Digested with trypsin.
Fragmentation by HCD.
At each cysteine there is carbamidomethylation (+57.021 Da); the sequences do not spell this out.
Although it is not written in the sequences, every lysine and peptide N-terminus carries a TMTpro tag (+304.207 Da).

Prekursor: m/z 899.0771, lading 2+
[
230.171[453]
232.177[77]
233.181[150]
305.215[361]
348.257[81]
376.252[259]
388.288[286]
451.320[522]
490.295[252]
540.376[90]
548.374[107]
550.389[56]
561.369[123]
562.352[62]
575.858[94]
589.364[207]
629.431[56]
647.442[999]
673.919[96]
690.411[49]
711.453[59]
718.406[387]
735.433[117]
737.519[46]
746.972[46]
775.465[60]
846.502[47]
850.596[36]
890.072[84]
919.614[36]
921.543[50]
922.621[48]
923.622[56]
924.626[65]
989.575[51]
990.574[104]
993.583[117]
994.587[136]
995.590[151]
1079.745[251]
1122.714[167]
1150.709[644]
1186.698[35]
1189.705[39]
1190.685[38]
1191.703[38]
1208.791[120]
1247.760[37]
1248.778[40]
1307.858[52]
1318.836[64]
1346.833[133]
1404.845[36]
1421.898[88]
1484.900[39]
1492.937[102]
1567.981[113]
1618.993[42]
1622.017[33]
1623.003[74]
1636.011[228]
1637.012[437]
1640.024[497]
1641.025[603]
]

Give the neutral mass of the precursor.
First m/z − 1.00728, then × 2: 1796.140 Da.

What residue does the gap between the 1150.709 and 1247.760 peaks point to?
Spacing 97.051 -> proline (P), residue mass 97.053.

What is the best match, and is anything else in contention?
  ANVEKPVK - 99%

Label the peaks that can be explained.
mz,ion
451.32,y1
550.39,y2
647.44,y3
1079.75,y4
540.38,y4++
1208.79,y5
1307.86,y6
1421.90,y7
711.45,y7++
376.25,b1
490.30,b2
589.36,b3
718.41,b4
1150.71,b5
575.86,b5++
1247.76,b6
1346.83,b7
673.92,b7++
629.43,y3-H2O
348.26,a1
561.37,a3
690.41,a4
1122.71,a5
1318.84,a7
890.07,precursor-H2O++
562.35,int. EK
775.47,int. NVEK
305.22,cleaved tag

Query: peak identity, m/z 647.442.
That's y3 at m/z 647.442, in other words the last 3 residues (PVK), charge 1+.